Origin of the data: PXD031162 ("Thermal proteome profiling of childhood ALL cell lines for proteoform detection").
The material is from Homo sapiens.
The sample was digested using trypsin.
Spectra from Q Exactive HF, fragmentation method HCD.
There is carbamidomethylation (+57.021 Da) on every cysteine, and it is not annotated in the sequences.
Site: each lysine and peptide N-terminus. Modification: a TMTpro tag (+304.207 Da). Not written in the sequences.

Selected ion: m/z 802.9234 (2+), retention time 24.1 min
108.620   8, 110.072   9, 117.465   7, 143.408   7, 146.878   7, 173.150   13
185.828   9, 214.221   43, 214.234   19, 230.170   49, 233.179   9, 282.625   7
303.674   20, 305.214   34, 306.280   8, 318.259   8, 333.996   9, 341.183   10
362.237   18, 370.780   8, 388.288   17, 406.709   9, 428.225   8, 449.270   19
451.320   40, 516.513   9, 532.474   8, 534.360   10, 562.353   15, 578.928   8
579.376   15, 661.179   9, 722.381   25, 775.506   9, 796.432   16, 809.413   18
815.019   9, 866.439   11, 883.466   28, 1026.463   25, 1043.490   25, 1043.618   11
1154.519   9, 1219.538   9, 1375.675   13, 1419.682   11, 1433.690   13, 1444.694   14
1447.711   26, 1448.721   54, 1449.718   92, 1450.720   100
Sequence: GSLCSGCQK (confidence 0.99)
Elemental formula: C53[13C]14H115N15[15N]4O21S2 | Precursor error: +0.9 ppm | Share of listed intensity explained: 31% | Bond coverage: 8 of 8 | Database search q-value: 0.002 | Source protein: Paxillin (PXN, P49023) | Position in protein: 532-540 | Organism: Homo sapiens | Residues whose order the peaks leave open: none
Fragment annotation:
451.320 y1
579.376 y2
796.432 y4
883.466 y5
1043.490 y6
362.237 b1
449.270 b2
562.353 b3
722.381 b4
809.413 b5
866.439 b6
1026.463 b7
1154.519 b8
534.360 a3
305.214 tag ion